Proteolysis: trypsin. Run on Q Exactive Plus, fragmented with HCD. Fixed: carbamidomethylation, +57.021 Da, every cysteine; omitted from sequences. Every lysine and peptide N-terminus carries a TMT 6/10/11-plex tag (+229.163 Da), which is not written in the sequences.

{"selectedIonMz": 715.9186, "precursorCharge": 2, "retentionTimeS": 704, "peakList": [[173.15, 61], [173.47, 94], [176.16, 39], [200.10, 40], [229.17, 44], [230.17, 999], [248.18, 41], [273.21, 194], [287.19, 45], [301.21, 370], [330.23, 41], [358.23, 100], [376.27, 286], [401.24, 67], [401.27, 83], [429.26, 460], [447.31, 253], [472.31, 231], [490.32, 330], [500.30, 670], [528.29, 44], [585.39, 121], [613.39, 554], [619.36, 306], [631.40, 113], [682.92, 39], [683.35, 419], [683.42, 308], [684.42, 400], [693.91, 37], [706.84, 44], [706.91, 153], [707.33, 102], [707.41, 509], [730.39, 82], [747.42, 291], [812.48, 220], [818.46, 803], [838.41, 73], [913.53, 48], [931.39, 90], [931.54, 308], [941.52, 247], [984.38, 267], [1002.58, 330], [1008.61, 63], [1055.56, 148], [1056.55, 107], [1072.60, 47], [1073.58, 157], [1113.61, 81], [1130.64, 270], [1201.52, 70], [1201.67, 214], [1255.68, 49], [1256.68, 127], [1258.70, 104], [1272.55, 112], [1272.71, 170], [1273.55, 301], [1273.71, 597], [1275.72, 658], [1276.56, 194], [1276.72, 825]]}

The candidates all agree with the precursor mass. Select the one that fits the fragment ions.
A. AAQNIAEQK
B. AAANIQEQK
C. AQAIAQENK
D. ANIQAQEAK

Pick C, AQAIAQENK.

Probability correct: 0.99
Labelled peaks: internal-QA = 200.10 | cleaved tag = 230.17 | a1 = 273.21 | b1 = 301.21 | y1 = 376.27 | a2 = 401.27 | b2 = 429.26 | a3 = 472.31 | y2 = 490.32 | b3 = 500.30 | a4 = 585.39 | b4 = 613.39 | y3 = 619.36 | b5 = 684.42 | p-H2O++ = 706.91 | p-NH3++ = 707.41 | y4-NH3 = 730.39 | y4 = 747.42 | b6 = 812.48 | y5 = 818.46 | y6-H2O = 913.53 | y6 = 931.54 | b7 = 941.52 | y7 = 1002.58 | b8 = 1055.56 | y8-NH3 = 1113.61 | y8 = 1130.64